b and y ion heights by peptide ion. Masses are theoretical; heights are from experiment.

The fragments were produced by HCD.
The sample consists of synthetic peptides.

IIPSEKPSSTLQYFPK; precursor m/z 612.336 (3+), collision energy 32
147.113	70	y1
227.175	290	b2
244.166	529	y2
391.234	120	y3
398.224	20	y6 2+
554.297	100	y4
584.306	40	y10 2+
648.353	90	y11 2+
682.356	130	y5
712.875	40	y12 2+
756.391	190	y13 2+
795.440	70	y6
796.422	120	b14 2+
804.917	999	y14 2+
861.459	10	y15 2+
896.488	40	y7
983.520	40	y8
1070.552	40	y9
1167.604	649	y10
1295.699	30	y11

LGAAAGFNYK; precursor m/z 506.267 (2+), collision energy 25
147.113	50	y1
171.113	999	b2
242.150	919	b3
310.176	80	y2
313.187	380	b4
350.177	50	y6 2+
384.224	190	b5
385.695	70	y7 2+
421.214	120	y8 2+
424.219	100	y3
441.246	20	b6
449.725	20	y9 2+
571.287	100	y4
628.309	889	y5
699.346	999	y6
770.383	609	y7
841.420	380	y8
898.442	719	y9

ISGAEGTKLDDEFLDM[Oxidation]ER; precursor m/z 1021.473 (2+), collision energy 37
175.119	999	y1
201.123	250	b2
258.145	728	b3
304.162	354	y2
329.182	354	b4
451.197	562	y3
458.225	104	b5
566.224	250	y4
616.294	146	b7
679.308	104	y5
682.322	104	b13 2+
713.830	104	y11 2+
744.389	270	b8
826.376	291	y6
857.473	146	b9
955.419	291	y7
964.931	125	y17 2+
972.500	229	b10
1070.446	229	y8
1087.527	166	b11
1185.473	541	y9
1216.569	83	b12
1298.557	541	y10
1363.638	583	b13
1426.652	146	y11

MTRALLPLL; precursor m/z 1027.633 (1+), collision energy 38
233.095	315	b2
245.186	315	y2
342.239	762	y3
389.197	999	b3
460.234	473	b4
573.318	710	b5
686.402	762	b6
795.545	210	y7